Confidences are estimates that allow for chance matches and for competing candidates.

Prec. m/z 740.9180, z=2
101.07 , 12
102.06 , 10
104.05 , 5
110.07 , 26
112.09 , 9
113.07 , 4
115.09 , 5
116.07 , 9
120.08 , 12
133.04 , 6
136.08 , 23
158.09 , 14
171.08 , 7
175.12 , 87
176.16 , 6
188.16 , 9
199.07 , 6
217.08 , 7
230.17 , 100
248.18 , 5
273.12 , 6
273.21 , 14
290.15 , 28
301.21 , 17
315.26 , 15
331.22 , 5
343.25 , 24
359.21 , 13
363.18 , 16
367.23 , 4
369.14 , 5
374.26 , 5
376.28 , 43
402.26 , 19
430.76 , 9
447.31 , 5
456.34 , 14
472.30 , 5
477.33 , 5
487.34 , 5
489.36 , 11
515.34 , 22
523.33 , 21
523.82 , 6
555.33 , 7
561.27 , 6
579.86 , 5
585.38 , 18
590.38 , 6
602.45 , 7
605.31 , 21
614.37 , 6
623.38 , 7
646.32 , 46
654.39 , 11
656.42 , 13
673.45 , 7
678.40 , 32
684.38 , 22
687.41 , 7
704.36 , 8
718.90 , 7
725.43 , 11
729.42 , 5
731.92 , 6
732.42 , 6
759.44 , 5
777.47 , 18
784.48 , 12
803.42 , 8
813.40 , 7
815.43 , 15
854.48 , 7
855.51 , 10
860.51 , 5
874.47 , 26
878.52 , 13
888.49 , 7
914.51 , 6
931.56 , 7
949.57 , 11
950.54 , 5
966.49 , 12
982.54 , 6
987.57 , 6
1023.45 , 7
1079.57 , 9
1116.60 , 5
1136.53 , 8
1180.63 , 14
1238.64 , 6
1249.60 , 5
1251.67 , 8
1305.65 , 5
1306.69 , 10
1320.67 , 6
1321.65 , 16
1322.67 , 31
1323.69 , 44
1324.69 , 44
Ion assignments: 175.12 (y1+ +R); 290.15 (y2+ +D); 704.36 (y6+); 803.42 (y7+ +V); 966.49 (y8+ +Y); 1079.57 (y9+ +L); 1180.63 (y10+ +T); 301.21 (b1+ +[+229.1629]-A); 402.26 (b2+ +T); 515.34 (b3+ +L); 678.40 (b4+ +Y); 777.47 (b5+ +V); 878.52 (b6+ +T); 949.57 (b7+ +A); 158.09 (y1-NH3+); 273.12 (y2-NH3+); 860.51 (b6-H2O+); 931.56 (b7-H2O+); 273.21 (a1+); 374.26 (a2+); 487.34 (a3+); 731.92 (prec-H2O++); 102.06 (imm(E)); 112.09 (imm(R-NH3)); 136.08 (imm(Y)); 230.17 (cleaved tag); 732.42 (prec-H2O++ isotope)
Call: [+229.1629]-ATLYVTAIEDR 99%
Theoretical neutral mass: 1479.8136 Da; Error: +5.3 ppm; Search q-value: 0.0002; Precursor neutral mass: 1479.821 Da

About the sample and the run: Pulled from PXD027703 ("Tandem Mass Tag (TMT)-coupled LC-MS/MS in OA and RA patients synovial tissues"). organism=Homo sapiens. Experimental condition: run type: fraction series; material: synovial tissue; mixed groups: rheumatoid arthritis pools and osteoarthritis pools; extract: high pH reversed-phase peptide fraction. The digest was prepared with trypsin. Recorded with HCD fragmentation (instrument: Q Exactive).